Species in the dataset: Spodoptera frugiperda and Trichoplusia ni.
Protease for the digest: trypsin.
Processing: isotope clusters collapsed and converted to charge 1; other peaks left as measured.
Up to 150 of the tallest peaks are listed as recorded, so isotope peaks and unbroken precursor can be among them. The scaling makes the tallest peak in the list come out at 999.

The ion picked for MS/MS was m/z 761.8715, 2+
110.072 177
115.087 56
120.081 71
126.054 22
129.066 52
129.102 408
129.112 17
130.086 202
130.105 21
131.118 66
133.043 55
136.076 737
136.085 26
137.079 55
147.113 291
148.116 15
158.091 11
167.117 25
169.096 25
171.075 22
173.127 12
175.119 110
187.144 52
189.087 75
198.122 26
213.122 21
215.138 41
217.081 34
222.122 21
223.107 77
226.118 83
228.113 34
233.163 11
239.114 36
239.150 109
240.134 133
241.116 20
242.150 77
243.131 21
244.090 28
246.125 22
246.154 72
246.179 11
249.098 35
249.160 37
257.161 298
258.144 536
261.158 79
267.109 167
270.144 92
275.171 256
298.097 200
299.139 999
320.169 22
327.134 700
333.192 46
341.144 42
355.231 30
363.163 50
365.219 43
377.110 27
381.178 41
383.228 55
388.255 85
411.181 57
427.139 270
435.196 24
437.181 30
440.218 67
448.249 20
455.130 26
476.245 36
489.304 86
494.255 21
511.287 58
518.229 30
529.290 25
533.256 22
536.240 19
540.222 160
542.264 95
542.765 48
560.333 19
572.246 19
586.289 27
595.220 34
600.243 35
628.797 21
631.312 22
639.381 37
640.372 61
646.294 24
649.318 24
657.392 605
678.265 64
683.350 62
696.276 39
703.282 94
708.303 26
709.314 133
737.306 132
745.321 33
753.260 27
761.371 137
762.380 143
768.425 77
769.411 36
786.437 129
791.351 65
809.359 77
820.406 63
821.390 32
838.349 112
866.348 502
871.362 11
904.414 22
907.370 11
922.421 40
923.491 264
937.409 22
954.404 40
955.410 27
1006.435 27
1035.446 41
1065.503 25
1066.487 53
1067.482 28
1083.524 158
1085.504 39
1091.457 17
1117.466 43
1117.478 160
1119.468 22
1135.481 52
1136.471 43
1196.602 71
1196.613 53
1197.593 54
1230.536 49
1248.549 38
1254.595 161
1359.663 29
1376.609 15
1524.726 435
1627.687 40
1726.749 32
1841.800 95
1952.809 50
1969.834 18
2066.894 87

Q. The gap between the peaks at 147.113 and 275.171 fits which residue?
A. That is a gap of 128.058, so it matches glutamine (Q) (residue mass 128.059).

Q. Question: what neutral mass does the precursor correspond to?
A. The neutral mass is 1521.728 Da, from (m/z − 1.00728) × 2.

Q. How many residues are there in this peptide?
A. Number of residues: 12.

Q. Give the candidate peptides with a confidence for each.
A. YYIC(cam)HEPATIQK
Reliability: firm

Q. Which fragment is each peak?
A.
299.139,a2
136.076,immonium Y
327.134,b2
657.392,y6
258.144,y2-NH3
866.348,b6
129.102,y1-H2O
257.161,y2-H2O
147.113,y1
427.139,int. C(cam)HE
923.491,y8
275.171,y2
130.086,y1-NH3
298.097,int. C(cam)H
110.072,immonium H
267.109,int. HE
540.222,int. IC(cam)HE
1117.478,b9-H2O
1083.524,y9
709.314,a5
737.306,b5
786.437,y7
838.349,a6
542.264,y9^2
270.144,int. PAT
489.304,y4
388.255,y3
242.150,int. IQ
768.425,y7-H2O
440.218,b3
640.372,y6-NH3
511.287,int. PATIQ
411.181,int. IC(cam)H
383.228,int. PATI
137.079,immonium Y iso1
133.043,immonium C(cam)
1196.613,y10
1066.487,y9-NH3
187.144,int. TI-CO
1135.481,b9
542.765,y9^2 iso1
215.138,int. TI
639.381,y6-H2O
769.411,y7-NH3
239.114,int. HE-CO
249.098,int. HE-H2O
600.243,b4
1359.663,y11
1067.482,y9-NH3 iso1
169.096,int. PA
1065.503,y9-H2O
435.196,int. HEPA
533.256,y9-H2O^2
130.105,y1-H2O iso1
560.333,y5
148.116,y1 iso1

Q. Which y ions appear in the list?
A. y1, y2, y3, y4, y5, y6, y7, y8, y9, y10 and y11.

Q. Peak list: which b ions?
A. b2, b3, b4, b5, b6 and b9.